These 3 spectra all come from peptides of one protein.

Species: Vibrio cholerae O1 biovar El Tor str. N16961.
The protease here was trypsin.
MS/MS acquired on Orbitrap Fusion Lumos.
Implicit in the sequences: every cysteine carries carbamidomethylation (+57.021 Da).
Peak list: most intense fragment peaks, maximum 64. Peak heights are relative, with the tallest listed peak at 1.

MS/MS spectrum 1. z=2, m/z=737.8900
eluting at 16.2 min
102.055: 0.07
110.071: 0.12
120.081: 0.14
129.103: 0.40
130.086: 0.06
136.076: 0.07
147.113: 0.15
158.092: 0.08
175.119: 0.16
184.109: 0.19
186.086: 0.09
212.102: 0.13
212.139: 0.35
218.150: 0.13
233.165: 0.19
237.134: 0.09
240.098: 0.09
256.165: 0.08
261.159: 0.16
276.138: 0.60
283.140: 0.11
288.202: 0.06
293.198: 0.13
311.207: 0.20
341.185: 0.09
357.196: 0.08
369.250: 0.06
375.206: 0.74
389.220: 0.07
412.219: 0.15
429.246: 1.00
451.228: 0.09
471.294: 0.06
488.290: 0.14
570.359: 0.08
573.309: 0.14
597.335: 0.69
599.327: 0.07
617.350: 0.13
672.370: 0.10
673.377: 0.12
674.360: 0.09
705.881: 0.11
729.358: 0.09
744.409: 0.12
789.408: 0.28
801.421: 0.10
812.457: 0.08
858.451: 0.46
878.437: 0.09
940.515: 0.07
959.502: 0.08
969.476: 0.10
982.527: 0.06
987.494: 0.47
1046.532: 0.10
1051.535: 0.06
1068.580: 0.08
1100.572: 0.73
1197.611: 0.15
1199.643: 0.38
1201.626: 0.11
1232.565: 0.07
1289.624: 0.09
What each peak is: 147.11 y1, 218.15 y2, 429.25 y4, 597.34 y6, 744.41 y7, 801.42 y8, 858.45 y9, 987.49 y10, 1100.57 y11, 1199.64 y12, 276.14 b2, 375.21 b3, 488.29 b4, 674.36 b6, 878.44 b8, 1046.53 b10, 129.10 y1-H2O, 130.09 y1-NH3, 412.22 y4-NH3, 969.48 y10-H2O, 212.14 b2-CH4SO, 311.21 b3-CH4SO, 357.20 b3-H2O, 599.33 b5-H2O, 158.09 internal NA-CO, 184.11 internal PN-CO, 186.09 internal NA, 212.10 internal PN, 283.14 internal APN, 451.23 internal PAPNA, 102.06 imm(E), 120.08 imm(F)
Matches:
- M[Oxidation]KVIEGGFPAPNAK: 0.99

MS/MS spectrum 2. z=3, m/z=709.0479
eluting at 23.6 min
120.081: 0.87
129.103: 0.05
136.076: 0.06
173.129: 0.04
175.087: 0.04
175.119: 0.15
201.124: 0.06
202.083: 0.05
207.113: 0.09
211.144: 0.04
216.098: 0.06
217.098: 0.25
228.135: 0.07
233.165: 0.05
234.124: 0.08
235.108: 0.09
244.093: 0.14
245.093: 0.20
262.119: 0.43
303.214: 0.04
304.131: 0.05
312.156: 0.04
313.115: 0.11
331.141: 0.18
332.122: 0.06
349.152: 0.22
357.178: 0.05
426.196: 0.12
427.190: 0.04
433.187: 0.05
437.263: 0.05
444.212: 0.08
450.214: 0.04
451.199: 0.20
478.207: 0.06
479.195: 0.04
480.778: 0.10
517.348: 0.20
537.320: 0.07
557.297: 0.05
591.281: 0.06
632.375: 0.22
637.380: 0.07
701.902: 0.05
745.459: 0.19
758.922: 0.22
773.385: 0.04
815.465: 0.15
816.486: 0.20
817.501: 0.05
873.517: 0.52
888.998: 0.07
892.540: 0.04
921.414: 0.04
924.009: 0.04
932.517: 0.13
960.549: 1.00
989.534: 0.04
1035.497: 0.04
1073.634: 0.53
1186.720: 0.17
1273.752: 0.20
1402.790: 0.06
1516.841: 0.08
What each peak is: 175.12 y1, 303.21 y2, 517.35 y4, 632.38 y5, 745.46 y6, 873.52 y8, 437.26 y8++, 960.55 y9, 480.78 y9++, 1073.63 y10, 537.32 y10++, 1186.72 y11, 1273.75 y12, 637.38 y12++, 1402.79 y13, 701.90 y13++, 1516.84 y14, 758.92 y14++, 815.47 y15++, 889.00 y16++, 932.52 y17++, 989.53 y18++, 262.12 b2, 349.15 b3, 924.01 y17-NH3++, 245.09 b2-NH3, 331.14 b3-H2O, 332.12 b3-NH3, 478.21 b4-H2O, 479.20 b4-NH3, 921.41 b8-H2O, 234.12 a2, 173.13 internal SL-CO, 201.12 internal SL, 202.08 internal NS, 207.11 internal SF-CO, 216.10 internal SGA, 217.10 internal SF-H2O, 228.14 internal IN, 235.11 internal SF, 244.09 internal NE, 357.18 internal INE, 444.21 internal INES, 120.08 imm(F)
Matches:
- FNSFINESLLSGAIDTLKR: 0.99

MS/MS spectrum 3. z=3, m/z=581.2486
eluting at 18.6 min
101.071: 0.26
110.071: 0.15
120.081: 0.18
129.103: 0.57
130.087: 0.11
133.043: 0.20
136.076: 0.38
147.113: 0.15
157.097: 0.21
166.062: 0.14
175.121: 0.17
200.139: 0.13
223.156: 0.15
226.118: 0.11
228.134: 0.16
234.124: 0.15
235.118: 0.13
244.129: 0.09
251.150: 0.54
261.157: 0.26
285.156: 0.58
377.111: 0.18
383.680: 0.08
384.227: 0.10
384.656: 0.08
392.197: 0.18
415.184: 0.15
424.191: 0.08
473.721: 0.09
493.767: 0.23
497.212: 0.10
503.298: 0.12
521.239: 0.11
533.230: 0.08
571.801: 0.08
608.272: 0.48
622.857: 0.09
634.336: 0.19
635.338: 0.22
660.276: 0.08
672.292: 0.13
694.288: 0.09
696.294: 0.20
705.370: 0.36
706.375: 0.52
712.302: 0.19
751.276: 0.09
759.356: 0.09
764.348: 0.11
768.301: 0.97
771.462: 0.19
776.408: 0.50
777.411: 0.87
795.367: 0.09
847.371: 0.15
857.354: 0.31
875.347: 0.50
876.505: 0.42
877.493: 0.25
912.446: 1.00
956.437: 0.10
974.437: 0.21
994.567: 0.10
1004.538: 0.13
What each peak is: 147.11 y1, 261.16 y2, 392.20 y3, 521.24 y4, 608.27 y5, 768.30 y6, 384.66 y6++, 712.30 b7, 974.44 b9, 129.10 y1-H2O, 130.09 y1-NH3, 244.13 y2-NH3, 751.28 y6-NH3, 857.35 b8-H2O, 956.44 b9-H2O, 377.11 internal CSE, 497.21 internal PHFD, 660.28 internal PHFDY, 110.07 imm(H), 120.08 imm(F), 133.04 imm(C(cam)), 136.08 imm(Y)
Matches:
- GGTPHFDYVCSEMNK: 0.99
Probably co-isolated: GVQVAAMTNLR, 2+, precursor 580.32. Ions: 157.10 b2, 175.12 y1, 285.16 b3, 384.23 b4, 503.30 y4, 634.34 y5, 705.37 y6, 776.41 y7

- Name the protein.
  6,7-dimethyl-8-ribityllumazine synthase (ribH, Q9KPU4).

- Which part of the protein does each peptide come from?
  MKVIEGGFPAPNAK (1-14), FNSFINESLLSGAIDTLKR (22-40), GGTPHFDYVCSEMNK (85-99).

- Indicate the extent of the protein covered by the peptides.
  The covered part amounts to 48 of 156 residues (31%).